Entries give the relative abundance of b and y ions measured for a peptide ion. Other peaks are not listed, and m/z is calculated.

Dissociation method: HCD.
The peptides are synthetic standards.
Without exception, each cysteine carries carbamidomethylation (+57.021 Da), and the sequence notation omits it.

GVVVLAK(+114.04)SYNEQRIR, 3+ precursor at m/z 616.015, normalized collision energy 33
845.473 = 52 [y13²⁺]
836.462 = 1 [b14²⁺]
795.939 = 87 [y12²⁺]
746.405 = 100 [y11²⁺]
689.863 = 63 [y10²⁺]
654.344 = 18 [y9²⁺]
572.363 = 3 [y4]
533.275 = 9 [y8²⁺]
489.759 = 2 [y7²⁺]
355.234 = 5 [b4]
256.166 = 23 [b3]
175.119 = 7 [y1]
157.097 = 12 [b2]

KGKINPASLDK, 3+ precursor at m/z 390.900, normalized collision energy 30
857.473 = 11 [y8]
796.468 = 4 [b8]
744.389 = 14 [y7]
630.346 = 74 [y6]
541.346 = 15 [b5]
533.293 = 54 [y5]
521.798 = 20 [y10²⁺]
512.793 = 4 [b10²⁺]
493.287 = 2 [y9²⁺]
462.256 = 100 [y4]
427.303 = 15 [b4]
398.737 = 5 [b8²⁺]
375.224 = 18 [y3]
355.221 = 7 [b7²⁺]
319.703 = 6 [b6²⁺]
315.676 = 68 [y6²⁺]
314.219 = 4 [b3]
262.140 = 70 [y2]
186.124 = 31 [b2]
147.113 = 50 [y1]

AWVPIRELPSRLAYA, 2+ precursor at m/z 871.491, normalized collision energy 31
1019.552 = 12 [y9]
965.557 = 12 [b8]
890.509 = 12 [y8]
835.972 = 75 [y14²⁺]
826.967 = 25 [b14²⁺]
777.425 = 25 [y7]
693.399 = 25 [y12²⁺]
653.375 = 38 [b11²⁺]
357.192 = 25 [b3]
258.124 = 100 [b2]
253.118 = 12 [y2]

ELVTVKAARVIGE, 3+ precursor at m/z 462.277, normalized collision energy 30
1043.621 = 2 [y10]
942.573 = 6 [y9]
843.505 = 38 [y8]
715.410 = 75 [y7]
644.373 = 23 [y6]
628.390 = 10 [y12²⁺]
619.385 = 3 [b12²⁺]
573.336 = 12 [y5]
571.848 = 82 [y11²⁺]
522.314 = 100 [y10²⁺]
471.790 = 24 [y9²⁺]
443.250 = 2 [b4]
422.256 = 68 [y8²⁺]
318.166 = 2 [y3]
243.134 = 15 [b2]
205.082 = 36 [y2]
148.060 = 42 [y1]

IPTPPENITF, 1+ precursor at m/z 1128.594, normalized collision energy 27
1015.509 = 10 [y9]
963.515 = 6 [b9]
918.457 = 7 [y8]
862.467 = 16 [b8]
817.409 = 100 [y7]
749.383 = 11 [b7]
720.356 = 3 [y6]
635.340 = 4 [b6]
409.245 = 2 [b4]
211.144 = 2 [b2]

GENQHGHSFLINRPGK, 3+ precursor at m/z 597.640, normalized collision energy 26
1031.600 = 5 [y9]
994.413 = 5 [b9]
944.568 = 23 [y8]
802.924 = 64 [y14²⁺]
797.499 = 68 [y7]
760.312 = 23 [b7]
684.415 = 100 [y6]
681.873 = 55 [y12²⁺]
613.344 = 36 [y11²⁺]
610.794 = 23 [b11²⁺]
571.331 = 55 [y5]
566.232 = 18 [b5]
554.252 = 91 [b10²⁺]
516.303 = 27 [y9²⁺]
497.710 = 68 [b9²⁺]
472.787 = 9 [y8²⁺]
424.176 = 36 [b8²⁺]
399.253 = 5 [y7²⁺]
380.660 = 23 [b7²⁺]
342.711 = 9 [y6²⁺]
301.187 = 5 [y3]
187.071 = 23 [b2]
147.113 = 14 [y1]